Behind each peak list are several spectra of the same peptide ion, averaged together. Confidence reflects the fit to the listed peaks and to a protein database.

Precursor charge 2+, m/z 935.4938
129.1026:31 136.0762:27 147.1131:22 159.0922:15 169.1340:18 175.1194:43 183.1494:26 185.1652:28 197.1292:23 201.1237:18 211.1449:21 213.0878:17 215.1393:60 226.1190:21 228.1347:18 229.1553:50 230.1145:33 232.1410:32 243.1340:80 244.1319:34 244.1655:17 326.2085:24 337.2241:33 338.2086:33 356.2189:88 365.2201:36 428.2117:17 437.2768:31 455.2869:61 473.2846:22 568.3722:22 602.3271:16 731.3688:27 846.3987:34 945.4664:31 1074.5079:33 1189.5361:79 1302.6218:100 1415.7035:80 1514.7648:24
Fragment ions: {"y1": 175.12, "a2": 215.14, "y2": 232.14, "b2": 243.13, "b3-H2O": 338.21, "b3": 356.22, "b4-H2O": 437.28, "b4": 455.29, "y5": 473.28, "b5": 568.37, "y6": 602.33, "y7": 731.37, "y8": 846.40, "y9": 945.47, "y10": 1074.51, "y11": 1189.54, "y12": 1302.62, "y13": 1415.70, "y14": 1514.76}
Putative peptide: EILVIIDEVDEEGAIGR
Match confidence: 99%
Modified residues: none
Chemical formula: C81H136N20O30
Theoretical neutral mass: 1868.9731 Da
Protein match: Ribosomal protein uS12 methylthiotransferase RimO (rimO, P0AEI4)

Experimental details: The sample material stems from Escherichia coli. Ion dissociation was performed by HCD.